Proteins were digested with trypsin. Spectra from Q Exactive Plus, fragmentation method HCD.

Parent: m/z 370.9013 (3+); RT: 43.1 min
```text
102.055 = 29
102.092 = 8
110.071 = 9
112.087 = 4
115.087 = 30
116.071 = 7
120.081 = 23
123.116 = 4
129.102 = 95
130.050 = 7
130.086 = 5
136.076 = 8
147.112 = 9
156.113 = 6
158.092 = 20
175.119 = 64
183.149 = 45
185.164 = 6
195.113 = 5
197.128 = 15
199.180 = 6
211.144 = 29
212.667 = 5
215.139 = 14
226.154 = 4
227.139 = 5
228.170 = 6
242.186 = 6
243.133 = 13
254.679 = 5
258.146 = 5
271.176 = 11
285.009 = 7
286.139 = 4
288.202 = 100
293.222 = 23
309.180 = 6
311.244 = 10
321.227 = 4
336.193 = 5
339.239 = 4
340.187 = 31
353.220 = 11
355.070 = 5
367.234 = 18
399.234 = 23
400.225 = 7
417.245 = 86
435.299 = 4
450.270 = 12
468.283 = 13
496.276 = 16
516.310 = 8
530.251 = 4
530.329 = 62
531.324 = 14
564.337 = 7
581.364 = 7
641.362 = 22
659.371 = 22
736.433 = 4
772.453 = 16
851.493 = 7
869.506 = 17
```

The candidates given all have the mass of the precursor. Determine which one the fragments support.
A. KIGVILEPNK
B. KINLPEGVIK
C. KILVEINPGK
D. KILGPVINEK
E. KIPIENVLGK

It is E, KIPIENVLGK. Totals of matched b and y ions: 3 for A, 4 for B, 3 for C, 3 for D and 8 for E.

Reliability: 0.99
Marked peaks: E immonium at 102.055, y1-18 at 129.102, y1-17 at 130.086, y1 at 147.112, b2 at 242.186, a3 at 311.244, b3-18 at 321.227, b3 at 339.239, b4-17 at 435.299, y5 at 530.329, b5-17 at 564.337, b5 at 581.364, y6-18 at 641.362, y6 at 659.371, y7 at 772.453, y8-18 at 851.493, y8 at 869.506